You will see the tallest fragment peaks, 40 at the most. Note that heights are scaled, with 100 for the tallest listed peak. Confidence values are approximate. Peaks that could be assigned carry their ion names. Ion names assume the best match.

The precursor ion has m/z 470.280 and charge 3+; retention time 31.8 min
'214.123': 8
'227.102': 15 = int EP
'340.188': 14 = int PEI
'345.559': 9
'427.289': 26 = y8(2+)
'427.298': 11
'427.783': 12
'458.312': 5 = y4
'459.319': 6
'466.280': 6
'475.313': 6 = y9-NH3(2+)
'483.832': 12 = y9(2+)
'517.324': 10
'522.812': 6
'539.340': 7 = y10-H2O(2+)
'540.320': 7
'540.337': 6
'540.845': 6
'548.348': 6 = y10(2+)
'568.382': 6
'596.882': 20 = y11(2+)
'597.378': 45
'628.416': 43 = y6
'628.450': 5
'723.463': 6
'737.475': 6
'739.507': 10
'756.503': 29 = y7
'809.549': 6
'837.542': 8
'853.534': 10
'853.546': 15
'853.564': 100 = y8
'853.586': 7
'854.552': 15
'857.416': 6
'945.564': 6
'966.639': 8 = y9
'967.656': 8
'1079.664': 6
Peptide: SEPEIPKGIRAVL
Reliability: 0.99
Mods: none; Molecular formula: C63H109N17O19; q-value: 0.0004; Stretches of unproven order: S1-E2, G8-I9, R10-L13

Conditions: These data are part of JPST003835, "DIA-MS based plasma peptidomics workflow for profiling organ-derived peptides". The sample originates from Mus musculus. Conditions of this sample: material: liver; extract: endogenous peptide extract. Protease digestion: not performed. Instrument for these spectra: timsTOF HT.